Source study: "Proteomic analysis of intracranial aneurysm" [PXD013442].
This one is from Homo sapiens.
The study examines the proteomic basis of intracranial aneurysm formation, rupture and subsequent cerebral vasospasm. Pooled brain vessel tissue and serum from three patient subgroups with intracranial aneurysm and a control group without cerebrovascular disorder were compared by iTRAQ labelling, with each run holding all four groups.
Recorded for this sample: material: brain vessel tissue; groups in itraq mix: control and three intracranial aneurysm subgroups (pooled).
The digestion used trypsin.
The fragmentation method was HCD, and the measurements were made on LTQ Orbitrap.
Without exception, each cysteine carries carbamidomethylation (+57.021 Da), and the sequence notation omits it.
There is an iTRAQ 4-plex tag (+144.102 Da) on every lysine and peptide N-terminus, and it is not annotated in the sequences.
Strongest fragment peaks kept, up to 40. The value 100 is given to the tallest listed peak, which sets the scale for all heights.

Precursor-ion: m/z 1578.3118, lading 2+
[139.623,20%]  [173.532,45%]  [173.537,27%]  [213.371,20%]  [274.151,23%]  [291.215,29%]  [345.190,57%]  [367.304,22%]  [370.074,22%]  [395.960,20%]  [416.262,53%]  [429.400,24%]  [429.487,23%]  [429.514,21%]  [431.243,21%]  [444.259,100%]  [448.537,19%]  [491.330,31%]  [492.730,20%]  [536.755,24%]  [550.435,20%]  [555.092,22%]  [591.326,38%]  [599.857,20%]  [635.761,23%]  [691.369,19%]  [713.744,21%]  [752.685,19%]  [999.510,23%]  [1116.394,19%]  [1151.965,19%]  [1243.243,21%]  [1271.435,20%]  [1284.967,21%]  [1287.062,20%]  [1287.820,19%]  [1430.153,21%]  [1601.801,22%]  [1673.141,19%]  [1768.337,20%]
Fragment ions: b1 (274.15), y1 (291.22), b2 (345.19), a3 (416.26), b3 (444.26), y3 (491.33), b4 (591.33)
Suggested sequence: EAVFPFQPGSVAEVCITFDQANLTVK (60%) / another sequence or form (40%)
Precursor neutral mass: 3154.609 Da